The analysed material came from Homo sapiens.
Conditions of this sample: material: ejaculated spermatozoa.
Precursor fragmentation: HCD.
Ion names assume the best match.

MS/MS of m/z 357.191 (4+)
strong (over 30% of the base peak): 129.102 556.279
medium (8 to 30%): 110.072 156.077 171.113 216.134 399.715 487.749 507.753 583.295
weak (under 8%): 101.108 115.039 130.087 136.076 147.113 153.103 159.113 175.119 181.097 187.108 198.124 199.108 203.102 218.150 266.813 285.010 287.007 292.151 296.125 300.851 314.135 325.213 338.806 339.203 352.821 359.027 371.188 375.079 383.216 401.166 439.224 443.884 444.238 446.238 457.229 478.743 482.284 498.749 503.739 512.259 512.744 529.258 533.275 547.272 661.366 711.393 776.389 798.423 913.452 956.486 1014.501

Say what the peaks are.
556.279 is y10++; 583.295 is y5; 507.753 is y9++; 110.072 is immonium H; 399.715 is y7++; 156.077 is y1; 314.135 is internal PTD; 798.423 is y7; 913.452 is y8; 512.259 is y4; 457.229 is y8++; 266.813 is y7+++; 292.151 is y5++; 371.188 is y10+++; 547.272 is y10-H2O++; 383.216 is y3; 296.125 is internal PTD-H2O; 711.393 is y6; 1014.501 is y9; 159.113 is a2; 401.166 is internal PTDS; 498.749 is y9-H2O++; 101.108 is immonium K; 187.108 is b2

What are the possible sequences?
VSKPTDSKAERAH
Match probability: 99%

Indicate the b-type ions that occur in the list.
b2.

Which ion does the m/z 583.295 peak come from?
The signal at m/z 583.295 corresponds to y5, namely the last 5 residues (AERAH), charge 1+.